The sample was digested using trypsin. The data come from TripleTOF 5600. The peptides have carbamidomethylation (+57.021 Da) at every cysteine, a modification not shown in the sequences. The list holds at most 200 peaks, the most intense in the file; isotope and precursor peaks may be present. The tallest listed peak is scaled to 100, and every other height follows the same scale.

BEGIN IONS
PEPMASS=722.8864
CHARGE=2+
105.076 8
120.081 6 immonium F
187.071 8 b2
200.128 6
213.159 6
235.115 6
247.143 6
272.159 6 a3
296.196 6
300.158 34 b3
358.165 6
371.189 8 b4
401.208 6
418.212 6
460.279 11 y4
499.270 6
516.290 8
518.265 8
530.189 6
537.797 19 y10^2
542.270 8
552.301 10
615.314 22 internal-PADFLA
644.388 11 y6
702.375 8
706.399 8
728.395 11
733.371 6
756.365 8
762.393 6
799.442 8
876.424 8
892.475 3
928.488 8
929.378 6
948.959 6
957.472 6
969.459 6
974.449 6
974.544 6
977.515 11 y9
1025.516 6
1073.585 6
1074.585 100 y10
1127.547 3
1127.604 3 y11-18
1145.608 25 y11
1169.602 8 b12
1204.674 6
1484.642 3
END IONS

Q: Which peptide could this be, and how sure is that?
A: GEIAPADFLALAEK [99%]

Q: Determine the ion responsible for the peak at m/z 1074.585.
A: The ion y10 accounts for m/z 1074.585: the last 10 residues (PADFLALAEK), charge 1+.